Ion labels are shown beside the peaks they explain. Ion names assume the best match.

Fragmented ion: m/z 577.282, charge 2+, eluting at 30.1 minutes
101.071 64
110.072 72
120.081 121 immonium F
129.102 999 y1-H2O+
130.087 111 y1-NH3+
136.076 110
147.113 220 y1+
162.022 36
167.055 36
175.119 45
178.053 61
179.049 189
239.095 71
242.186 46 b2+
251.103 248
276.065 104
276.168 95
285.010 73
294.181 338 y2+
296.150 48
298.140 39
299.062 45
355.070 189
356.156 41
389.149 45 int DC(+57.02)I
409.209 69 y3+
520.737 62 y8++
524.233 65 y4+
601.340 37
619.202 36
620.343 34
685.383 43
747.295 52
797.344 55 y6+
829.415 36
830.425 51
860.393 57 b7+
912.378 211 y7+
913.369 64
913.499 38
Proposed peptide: LKDC(+57.02)IDDFK
Confidence: high, 99%
Theoretical neutral mass: 1152.5485 Da | Matched intensity: 55% | Species: Chlamydomonas reinhardtii

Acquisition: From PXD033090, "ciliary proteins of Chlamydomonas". Sample: Chlamydomonas reinhardtii. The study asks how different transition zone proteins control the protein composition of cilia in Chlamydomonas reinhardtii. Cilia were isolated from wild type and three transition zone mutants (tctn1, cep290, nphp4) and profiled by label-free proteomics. Sample conditions: strain: 21gr (CC-1690, mt+); genotype: wild type; material: cilia. The proteins had been digested by trypsin. Acquisition details: instrument Q Exactive HF, fragmentation HCD.